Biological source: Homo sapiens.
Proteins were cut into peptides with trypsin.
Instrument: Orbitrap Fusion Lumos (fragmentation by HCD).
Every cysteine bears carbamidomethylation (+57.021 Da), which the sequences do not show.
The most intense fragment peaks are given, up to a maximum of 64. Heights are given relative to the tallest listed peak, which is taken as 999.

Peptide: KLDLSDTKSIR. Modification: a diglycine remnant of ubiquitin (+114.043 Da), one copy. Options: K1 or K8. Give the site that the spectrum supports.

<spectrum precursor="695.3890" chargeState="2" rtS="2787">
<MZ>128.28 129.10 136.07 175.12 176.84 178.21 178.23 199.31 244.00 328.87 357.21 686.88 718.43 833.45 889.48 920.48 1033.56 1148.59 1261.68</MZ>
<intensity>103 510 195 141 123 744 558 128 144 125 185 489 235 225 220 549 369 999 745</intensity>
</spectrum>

Take y(7) at 920.48, y(9) at 1148.59 and y(10) at 1261.68: this evidence fits K8 and not K1. It is on K8, making the peptide KLDLSDTK(+114.04)SIR.

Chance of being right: 0.99
Fragment matches:
175.12 y(1)
357.21 b(3)
686.88 precursor-NH3++
718.43 y(5)
833.45 y(6)
920.48 y(7)
1033.56 y(8)
1148.59 y(9)
1261.68 y(10)